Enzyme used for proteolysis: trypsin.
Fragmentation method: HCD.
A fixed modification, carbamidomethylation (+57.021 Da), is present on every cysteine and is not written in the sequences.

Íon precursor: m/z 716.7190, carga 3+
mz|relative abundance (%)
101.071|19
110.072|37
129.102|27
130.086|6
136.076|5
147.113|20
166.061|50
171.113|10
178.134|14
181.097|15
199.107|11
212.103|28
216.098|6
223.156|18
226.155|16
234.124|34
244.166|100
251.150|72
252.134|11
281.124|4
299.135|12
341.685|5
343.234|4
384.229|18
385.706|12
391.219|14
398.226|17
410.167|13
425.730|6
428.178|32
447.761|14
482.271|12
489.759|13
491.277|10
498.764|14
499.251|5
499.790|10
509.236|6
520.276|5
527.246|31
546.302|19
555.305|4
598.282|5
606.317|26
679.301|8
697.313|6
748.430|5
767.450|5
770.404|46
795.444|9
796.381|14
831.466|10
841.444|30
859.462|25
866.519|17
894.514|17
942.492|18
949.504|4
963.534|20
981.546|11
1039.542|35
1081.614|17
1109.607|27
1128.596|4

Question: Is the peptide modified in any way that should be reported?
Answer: No reportable modification.

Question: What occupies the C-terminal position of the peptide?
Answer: Lysine, symbol K.

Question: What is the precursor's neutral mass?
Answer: 2147.135 Da, i.e. (m/z − 1.00728) × 3.

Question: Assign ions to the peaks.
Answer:
y1 +K	147.113
y2 +P	244.166
y3 +V	343.234
y7	770.404
y7 2+	385.706
y8 +A	841.444
y9 +T	942.492
y10 +P	1039.542
y10 2+	520.276
y18 2+	949.504
b2 +IH	251.150
b6 2+	341.685
b7 +L	795.444
b7 2+	398.226
b8 +V	894.514
b8 2+	447.761
b9 +S	981.546
b9 2+	491.277
b10 +Q	1109.607
b10 2+	555.305
y1-H2O	129.102
y1-NH3	130.086
y2-H2O	226.155
b9-H2O	963.534
b9-H2O 2+	482.271
b10-H2O 2+	546.302
a2	223.156
a7	767.450
a8	866.519
a10	1081.614
int(PT-CO)	171.113
int(PT-H2O)	181.097
int(PT)	199.107
int(PN)	212.103
int(SQ)	216.098
int(PNS-H2O)	281.124
int(PNS)	299.135
int(PNSE)	428.178
int(PNSEV)	527.246
immonium Q	101.071
immonium H	110.072

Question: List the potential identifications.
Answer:
  IHSTRSLVSQPTAPNSEVPK, 99%

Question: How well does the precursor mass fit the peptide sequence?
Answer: Theoretical m/z 716.7184; mass error +0.8 ppm.

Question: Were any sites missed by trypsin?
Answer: missed=1; after R5.

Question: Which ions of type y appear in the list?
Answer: y1, y2, y3, y7, y8, y9, y10 and y18.